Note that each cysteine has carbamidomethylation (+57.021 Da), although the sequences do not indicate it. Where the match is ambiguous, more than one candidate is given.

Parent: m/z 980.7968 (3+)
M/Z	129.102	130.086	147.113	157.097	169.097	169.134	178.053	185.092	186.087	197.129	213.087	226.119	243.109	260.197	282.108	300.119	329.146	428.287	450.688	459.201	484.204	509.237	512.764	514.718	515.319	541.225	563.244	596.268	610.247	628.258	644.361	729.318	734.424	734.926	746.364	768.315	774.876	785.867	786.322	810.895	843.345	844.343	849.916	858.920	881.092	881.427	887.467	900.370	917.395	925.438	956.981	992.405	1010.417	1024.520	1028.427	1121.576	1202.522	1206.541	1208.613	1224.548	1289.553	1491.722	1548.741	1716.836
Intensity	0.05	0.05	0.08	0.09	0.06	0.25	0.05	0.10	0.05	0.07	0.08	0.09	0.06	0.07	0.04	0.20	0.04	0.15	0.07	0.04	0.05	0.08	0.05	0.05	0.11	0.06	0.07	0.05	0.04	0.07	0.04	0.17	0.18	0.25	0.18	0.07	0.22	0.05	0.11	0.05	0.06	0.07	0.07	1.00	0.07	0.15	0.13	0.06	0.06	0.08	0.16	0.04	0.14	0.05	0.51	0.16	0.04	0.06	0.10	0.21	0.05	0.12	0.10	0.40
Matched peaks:
147.11: y1
260.20: y2
428.29: y4
515.32: y5
644.36: y6
887.47: y8
1024.52: y9
512.76: y9++
1121.58: y10
1208.61: y11
1491.72: y14
746.36: y14++
1548.74: y15
774.88: y15++
1716.84: y17
858.92: y17++
956.98: y19++
881.09: y28+++
185.09: b2
300.12: b3
484.20: b5
541.23: b6
628.26: b7
786.32: b9
843.35: b10
900.37: b11
1028.43: b12
1224.55: b14
129.10: y1-H2O
130.09: y1-NH3
849.92: y17-H2O++
282.11: b3-H2O
610.25: b7-H2O
768.32: b9-H2O
1010.42: b12-H2O
1206.54: b14-H2O
157.10: a2
169.10: internal PA
169.13: internal PV-CO
186.09: internal GQ
197.13: internal PV
213.09: internal PD
226.12: internal QP
243.11: internal GGQ
329.15: internal PSGS
509.24: internal PAGPGE
844.34: b10 M+1
881.43: y28+++ M+1
First choice: SPDPSGSSAGGQPVPAGPGESPHGWESPALK
Posterior probability: 75%
Runners-up: PSDPSGSSAGGQPVPAGPGESPHGWESPALK (20%)
The order of two neighbouring residues is in doubt.

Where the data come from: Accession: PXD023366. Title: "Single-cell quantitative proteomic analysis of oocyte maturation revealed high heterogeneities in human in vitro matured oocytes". The material is from Homo sapiens. Single oocytes lysed in RapiGest, reduced with DTT, alkylated with iodoacetamide, digested with trypsin, desalted on StageTips; label-free LC-MS/MS on a Q Exactive HF. Recorded for this sample: material: oocyte (single cell); time: germinal vesicle stage; treatment: none (immature). Proteins were proteolysed with trypsin. The mass spectrometer used was Q Exactive HF, with HCD as the fragmentation method.